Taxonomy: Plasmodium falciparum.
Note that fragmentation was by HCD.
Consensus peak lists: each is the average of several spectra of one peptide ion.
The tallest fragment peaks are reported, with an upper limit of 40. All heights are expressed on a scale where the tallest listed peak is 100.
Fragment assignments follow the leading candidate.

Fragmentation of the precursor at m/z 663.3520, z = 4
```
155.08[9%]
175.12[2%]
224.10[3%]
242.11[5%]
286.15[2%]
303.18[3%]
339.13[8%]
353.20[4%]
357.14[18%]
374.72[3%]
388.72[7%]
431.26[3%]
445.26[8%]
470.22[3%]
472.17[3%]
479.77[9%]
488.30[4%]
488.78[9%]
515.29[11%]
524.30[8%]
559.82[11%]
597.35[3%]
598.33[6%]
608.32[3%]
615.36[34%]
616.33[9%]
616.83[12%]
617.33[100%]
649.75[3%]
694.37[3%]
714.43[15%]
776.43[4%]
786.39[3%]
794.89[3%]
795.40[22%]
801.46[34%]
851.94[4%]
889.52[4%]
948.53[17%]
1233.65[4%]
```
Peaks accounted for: [(155.08, "int(PG)"), (175.12, "y1"), (224.10, "int(PGS-18)"), (242.11, "int(PGS)"), (286.15, "y2-17"), (303.18, "y2"), (353.20, "b3^2"), (357.14, "int(DPGS)"), (388.72, "b4^2"), (445.26, "b5^2"), (470.22, "int(PGSDL)"), (479.77, "b6-18^2"), (488.78, "b6^2"), (515.29, "b7-18^2"), (524.30, "b7^2"), (559.82, "b8^2"), (598.33, "y5-17"), (608.32, "b9-18^2"), (615.36, "y5"), (617.33, "b9^2"), (694.37, "b11^2"), (714.43, "y6"), (776.43, "b4"), (786.39, "b13-18^2"), (795.40, "b13^2"), (801.46, "y7"), (851.94, "b14^2"), (889.52, "b5"), (948.53, "y8"), (1233.65, "b9")]
ID: [+144.1021]-K[+144.1021]C[+57.0215]QALSAADPGSDLFSVQALQR 0.99
Stretches of unproven order: K1-Q3, P10-G11, S12-D13, Q18-L20